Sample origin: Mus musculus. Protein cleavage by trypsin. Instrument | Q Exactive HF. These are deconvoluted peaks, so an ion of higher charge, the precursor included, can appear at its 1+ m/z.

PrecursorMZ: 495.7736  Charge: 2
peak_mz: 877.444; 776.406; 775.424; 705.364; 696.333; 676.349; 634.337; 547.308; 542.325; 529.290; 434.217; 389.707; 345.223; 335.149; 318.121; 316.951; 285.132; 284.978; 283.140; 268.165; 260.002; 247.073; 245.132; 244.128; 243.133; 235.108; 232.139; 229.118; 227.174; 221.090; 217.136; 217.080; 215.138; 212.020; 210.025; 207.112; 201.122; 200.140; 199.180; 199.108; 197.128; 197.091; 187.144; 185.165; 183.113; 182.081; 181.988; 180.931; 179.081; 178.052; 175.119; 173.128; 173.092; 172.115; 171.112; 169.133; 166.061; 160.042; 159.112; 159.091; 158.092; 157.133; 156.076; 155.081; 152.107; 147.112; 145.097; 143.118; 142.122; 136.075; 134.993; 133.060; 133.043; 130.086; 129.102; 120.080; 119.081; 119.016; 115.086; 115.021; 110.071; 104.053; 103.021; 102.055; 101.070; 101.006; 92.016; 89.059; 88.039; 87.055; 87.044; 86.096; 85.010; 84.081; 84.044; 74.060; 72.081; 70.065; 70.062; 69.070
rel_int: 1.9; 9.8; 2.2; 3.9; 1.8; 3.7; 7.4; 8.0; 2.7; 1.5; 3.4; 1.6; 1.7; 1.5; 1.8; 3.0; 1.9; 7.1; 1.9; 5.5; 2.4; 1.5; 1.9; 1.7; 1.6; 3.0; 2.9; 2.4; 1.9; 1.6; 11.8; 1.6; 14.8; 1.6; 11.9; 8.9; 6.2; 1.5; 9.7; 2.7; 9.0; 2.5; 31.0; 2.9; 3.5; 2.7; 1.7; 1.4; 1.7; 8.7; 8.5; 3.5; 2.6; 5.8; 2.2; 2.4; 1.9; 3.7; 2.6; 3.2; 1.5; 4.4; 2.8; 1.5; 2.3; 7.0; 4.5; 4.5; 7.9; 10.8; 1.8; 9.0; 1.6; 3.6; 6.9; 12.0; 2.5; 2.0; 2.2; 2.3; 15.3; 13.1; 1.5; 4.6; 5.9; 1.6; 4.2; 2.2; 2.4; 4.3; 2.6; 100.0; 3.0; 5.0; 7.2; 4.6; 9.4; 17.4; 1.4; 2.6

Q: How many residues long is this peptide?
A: 9 residues.

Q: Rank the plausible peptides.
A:
#1 ITAASLVC(+57.02)R - 0.99

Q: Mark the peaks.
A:
* 86.096 = imm. L/I
* 187.144 = a2
* 215.138 = b2
* 776.406 = y7
* 72.081 = imm. V
* 197.128 = b2-H2O
* 175.119 = y1
* 634.337 = y5
* 268.165 = b3-H2O
* 74.060 = imm. T
* 705.364 = y6
* 434.217 = y3
* 877.444 = y8
* 318.121 = y2-NH3
* 244.128 = int TAA
* 133.043 = imm. C(cam)
* 335.149 = y2
* 529.290 = y4-H2O
* 158.092 = y1-NH3

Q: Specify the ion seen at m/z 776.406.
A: m/z 776.406 is y7: the last 7 residues (AASLVCR), charge 1+.